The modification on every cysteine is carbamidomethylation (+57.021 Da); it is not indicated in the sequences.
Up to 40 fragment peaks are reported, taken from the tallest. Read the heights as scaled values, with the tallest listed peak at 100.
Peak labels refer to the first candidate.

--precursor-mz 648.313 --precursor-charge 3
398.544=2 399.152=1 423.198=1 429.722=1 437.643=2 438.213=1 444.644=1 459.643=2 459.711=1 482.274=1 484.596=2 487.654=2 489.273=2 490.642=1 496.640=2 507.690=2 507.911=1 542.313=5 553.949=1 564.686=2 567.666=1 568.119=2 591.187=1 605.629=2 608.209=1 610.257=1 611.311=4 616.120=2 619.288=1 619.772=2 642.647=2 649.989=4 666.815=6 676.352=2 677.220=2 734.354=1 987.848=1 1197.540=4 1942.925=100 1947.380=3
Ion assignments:
| m/z | ion |
|---|---|
| 1942.925 | p |
| 666.815 | y12++ |
| 611.311 | b5 |
| 1197.540 | b11 |
| 489.273 | y4 |
| 642.647 | p-NH3+++ |
Matches:
- ERPIDPGSSEEAWAKN[Deamidated]R [0.50]
Neutral mass: 1941.917 Da

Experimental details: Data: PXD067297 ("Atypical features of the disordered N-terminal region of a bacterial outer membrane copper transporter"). This one is from Caulobacter vibrioides NA1000. Sample details: strain: NA1000; medium: PYE. Digestion of the proteins employed trypsin. Recorded on timsTOF Pro.